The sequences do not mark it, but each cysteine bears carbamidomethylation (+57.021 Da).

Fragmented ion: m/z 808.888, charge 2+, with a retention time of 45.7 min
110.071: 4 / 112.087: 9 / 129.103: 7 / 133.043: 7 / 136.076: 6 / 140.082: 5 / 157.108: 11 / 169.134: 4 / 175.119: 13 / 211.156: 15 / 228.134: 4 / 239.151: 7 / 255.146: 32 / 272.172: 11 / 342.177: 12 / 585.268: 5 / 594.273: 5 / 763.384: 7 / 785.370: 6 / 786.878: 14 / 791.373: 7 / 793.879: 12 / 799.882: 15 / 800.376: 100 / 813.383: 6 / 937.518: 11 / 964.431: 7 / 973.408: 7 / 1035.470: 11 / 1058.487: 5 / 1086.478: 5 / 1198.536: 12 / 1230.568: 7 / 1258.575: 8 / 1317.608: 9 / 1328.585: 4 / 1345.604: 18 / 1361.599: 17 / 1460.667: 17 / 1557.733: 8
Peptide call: RVYYACCLTASPR, probability 99%
Mods: only the fixed ones | Calculated monoisotopic mass: 1615.7599 Da | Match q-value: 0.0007 | Precursor neutral mass: 1615.761 Da
Marked peaks:
precursor-NH3 2+	800.376
y2-NH3	255.146
b11	1345.604
y11	1361.599
y12	1460.667
precursor-H2O 2+	799.882
y1	175.119
y10	1198.536
y3-NH3	342.177
y2	272.172
y9	1035.470
y1-H2O	157.108
a11	1317.608
imm. R-NH3	112.087
b10	1258.575
y8	964.431
b2-NH3	239.151
imm. C(cam)	133.043
b7	973.408
imm. Y	136.076
b9-H2O 2+	585.268
a8	1058.487
b8	1086.478
b9 2+	594.273
b11-NH3	1328.585

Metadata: Sample details: organism: Blastocrithidia nonstop; strain: p57; material: cells; extract: tryptic peptides (FASP). Proteins were digested with trypsin. MS/MS on LTQ Orbitrap Elite, fragmentation by HCD.